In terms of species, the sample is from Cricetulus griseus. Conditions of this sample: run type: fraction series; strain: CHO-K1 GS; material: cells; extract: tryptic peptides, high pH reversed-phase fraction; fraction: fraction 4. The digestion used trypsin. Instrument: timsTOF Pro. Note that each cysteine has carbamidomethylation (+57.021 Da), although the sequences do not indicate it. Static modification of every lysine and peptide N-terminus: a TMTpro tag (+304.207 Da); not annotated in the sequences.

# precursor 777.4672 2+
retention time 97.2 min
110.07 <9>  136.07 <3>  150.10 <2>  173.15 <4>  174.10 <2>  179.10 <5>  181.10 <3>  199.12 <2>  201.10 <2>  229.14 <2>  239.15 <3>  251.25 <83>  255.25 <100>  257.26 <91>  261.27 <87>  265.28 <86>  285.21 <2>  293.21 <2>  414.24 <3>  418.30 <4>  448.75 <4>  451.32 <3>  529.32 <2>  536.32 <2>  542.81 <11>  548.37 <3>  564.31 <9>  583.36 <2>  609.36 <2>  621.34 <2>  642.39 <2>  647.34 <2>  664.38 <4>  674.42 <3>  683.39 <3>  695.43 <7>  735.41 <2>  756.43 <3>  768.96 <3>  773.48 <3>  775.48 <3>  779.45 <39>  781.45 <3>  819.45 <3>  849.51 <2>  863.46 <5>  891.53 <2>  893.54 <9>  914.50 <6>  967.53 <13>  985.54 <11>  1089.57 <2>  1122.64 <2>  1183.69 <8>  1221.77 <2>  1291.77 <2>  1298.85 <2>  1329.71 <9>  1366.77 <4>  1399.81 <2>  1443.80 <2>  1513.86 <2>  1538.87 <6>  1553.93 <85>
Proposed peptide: LQQVMQAK (90%)
Modified residues: only the fixed ones; Formula: C56[13C]14H122N14[15N]4O18S; Calculated mass: 1552.9256 Da; Precursor error: -3.7 ppm; Cleavages seen: 4 of 7; Protein's organism: Cricetulus griseus; Residues the ladder does not order: M5-A7
Peak identities:
mz,ion
451.32,y1
781.45,y4
418.30,b1
674.42,b3
773.48,b4
768.96,p-NH3^2
1553.93,p